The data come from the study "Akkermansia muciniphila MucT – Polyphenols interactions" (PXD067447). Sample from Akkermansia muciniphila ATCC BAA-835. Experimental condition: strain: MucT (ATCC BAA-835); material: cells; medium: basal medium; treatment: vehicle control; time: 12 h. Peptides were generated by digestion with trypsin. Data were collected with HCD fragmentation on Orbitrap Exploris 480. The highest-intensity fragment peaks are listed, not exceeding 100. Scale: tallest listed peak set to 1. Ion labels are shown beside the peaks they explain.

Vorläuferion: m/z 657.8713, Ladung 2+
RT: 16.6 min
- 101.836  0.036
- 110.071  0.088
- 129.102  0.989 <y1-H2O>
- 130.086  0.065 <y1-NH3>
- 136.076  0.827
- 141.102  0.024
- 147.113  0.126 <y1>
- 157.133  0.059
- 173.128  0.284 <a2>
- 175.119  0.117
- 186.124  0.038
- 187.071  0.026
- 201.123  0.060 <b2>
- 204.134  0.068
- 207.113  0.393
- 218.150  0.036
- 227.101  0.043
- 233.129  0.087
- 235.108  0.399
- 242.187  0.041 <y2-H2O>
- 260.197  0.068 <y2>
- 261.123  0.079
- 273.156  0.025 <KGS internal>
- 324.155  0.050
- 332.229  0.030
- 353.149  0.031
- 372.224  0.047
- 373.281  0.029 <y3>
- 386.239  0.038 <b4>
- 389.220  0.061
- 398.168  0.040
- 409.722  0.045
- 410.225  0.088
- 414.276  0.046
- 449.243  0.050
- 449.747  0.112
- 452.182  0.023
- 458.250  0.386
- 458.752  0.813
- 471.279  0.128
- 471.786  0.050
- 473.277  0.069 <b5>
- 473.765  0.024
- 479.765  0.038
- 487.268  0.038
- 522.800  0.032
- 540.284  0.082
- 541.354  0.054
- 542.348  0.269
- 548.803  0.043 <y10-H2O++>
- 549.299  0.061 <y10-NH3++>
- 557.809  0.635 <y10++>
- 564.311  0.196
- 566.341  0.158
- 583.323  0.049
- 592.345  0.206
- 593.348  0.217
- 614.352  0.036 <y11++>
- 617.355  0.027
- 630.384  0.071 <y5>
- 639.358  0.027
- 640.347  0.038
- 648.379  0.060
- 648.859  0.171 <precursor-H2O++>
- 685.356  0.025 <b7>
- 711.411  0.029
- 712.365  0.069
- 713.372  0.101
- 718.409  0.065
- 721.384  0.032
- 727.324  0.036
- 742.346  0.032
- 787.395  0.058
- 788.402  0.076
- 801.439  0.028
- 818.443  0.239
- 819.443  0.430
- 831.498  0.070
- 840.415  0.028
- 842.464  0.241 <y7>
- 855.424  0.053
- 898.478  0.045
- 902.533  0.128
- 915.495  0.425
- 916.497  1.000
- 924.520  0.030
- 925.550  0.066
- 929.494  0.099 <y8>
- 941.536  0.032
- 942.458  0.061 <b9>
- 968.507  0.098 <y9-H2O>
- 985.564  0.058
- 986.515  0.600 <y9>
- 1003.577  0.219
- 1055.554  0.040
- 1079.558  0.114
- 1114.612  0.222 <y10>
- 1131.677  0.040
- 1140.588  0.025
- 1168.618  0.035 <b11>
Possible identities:
  SIKGSPDEQLLK, 90%
Molecular formula: C57H99N15O20 | Calculated mass: 1313.7191 Da | Explained intensity: 31% | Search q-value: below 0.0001 | Source protein: Ribonuclease R (rnr, B2UQL2) | Measured neutral mass: 1313.728 Da | Residues whose order the peaks leave open: P6-D7, E8-Q9
Likely co-fragmented peptide: AYYPPEPYKGK, 2+, precursor 656.83. Ions: 204.134 y2, 235.108 b2, 332.229 y3, 592.345 y5, 721.384 y6, 818.443 y7, 915.495 y8